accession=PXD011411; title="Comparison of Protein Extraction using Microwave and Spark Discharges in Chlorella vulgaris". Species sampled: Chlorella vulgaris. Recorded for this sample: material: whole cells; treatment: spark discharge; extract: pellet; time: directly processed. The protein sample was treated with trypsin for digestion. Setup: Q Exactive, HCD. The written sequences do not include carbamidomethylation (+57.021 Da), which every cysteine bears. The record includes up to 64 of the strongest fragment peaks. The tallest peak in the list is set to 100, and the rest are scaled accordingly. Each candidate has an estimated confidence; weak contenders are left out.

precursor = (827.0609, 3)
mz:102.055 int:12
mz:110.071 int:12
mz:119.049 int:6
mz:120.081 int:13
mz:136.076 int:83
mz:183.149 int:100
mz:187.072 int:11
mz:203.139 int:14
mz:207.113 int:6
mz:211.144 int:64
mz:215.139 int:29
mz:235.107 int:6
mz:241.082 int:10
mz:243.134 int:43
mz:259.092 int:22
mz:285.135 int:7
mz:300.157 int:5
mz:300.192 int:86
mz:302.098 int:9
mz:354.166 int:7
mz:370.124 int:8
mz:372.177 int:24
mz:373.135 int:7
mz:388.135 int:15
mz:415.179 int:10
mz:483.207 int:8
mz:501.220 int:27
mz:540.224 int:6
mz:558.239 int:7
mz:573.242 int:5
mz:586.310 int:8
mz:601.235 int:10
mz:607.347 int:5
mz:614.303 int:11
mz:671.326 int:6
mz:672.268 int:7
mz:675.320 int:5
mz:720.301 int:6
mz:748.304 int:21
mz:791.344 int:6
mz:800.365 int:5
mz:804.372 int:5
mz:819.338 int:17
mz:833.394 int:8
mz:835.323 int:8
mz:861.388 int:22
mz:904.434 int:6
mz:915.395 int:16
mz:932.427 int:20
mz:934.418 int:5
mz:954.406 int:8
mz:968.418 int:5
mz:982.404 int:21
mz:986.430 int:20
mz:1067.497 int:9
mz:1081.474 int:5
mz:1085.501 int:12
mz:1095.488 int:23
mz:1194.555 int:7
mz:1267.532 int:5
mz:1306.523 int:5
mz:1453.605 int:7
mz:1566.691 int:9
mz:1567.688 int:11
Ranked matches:
1) IEEELGEDAVYAGENYHFIPIA - 0.99
PTMs: none; Elemental formula: C113H163N25O38; Theoretical neutral mass: 2478.1591 Da; Share of listed intensity explained: 73%; Bond coverage: 11 of 21; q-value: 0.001; Organism: Chlorella vulgaris; Order not fixed by the main ion series: I1-E2, Y11-I19, I21-A22
Assigned peaks: {"y2": 203.139, "y3": 300.192, "b2": 243.134, "b3": 372.177, "b4": 501.220, "b5": 614.303, "b6": 671.326, "b7": 800.365, "b8": 915.395, "b9": 986.430, "b10": 1085.501, "b3-H2O": 354.166, "b4-H2O": 483.207, "b9-H2O": 968.418, "b10-H2O": 1067.497, "a2": 215.139, "a5": 586.310, "int IP-CO": 183.149, "int GE": 187.072, "int YA-CO": 207.113, "int IP": 211.144, "int YA": 235.107, "int EE-H2O": 241.082, "int EE": 259.092, "int HF": 285.135, "int ELG": 300.157, "int GED": 302.098, "int EEE-H2O": 370.124, "int GEDA": 373.135, "int EEE": 388.135, "int LGED": 415.179, "immonium E": 102.055, "immonium H": 110.071, "immonium F": 120.081, "immonium Y": 136.076}